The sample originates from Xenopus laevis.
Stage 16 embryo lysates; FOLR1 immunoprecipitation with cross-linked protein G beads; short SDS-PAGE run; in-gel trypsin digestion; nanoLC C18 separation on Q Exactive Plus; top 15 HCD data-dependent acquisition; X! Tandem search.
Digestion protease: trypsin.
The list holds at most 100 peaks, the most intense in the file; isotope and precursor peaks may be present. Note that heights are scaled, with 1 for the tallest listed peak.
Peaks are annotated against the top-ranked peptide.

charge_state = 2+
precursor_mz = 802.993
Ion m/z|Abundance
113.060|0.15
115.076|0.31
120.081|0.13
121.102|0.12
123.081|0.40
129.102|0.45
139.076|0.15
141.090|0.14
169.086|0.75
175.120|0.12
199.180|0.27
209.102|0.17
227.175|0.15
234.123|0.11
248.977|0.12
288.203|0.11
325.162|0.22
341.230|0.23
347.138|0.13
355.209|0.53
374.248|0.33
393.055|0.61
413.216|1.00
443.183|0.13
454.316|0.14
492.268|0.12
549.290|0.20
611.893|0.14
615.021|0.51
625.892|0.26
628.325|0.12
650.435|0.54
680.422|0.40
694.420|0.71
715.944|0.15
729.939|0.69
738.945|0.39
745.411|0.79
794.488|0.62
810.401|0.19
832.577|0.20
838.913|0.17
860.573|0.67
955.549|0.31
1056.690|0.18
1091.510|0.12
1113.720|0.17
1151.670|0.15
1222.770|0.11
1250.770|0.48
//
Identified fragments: 355.209 -> y3 +HAK; 492.268 -> y4 +H; 549.290 -> y5 +G; 745.411 -> y7 +PV; 955.549 -> y9 +PI; 1151.670 -> y11 +PV; 341.230 -> b3 +ALR; 454.316 -> b4 +L; 650.435 -> b6 +PV; 374.248 -> b7^2+ +P; 860.573 -> b8 +I; 1056.690 -> b10 +PV; 1113.720 -> b11 +G; 1250.770 -> b12 +H; 625.892 -> b12^2+; 694.420 -> b13^2+ +H; 729.939 -> b14^2+ +A; 129.102 -> y1-18; 832.577 -> a8; 209.102 -> internal-HA
Assignment: ALRLPVPIPVGHHAK, confident, 99%
Molecular formula: C75H125N23O16
Theoretical neutral mass: 1603.9675 Da
Bonds covered: 10 of 14
Order not fixed by the main ion series: A1-R3, P5-V6, P9-V10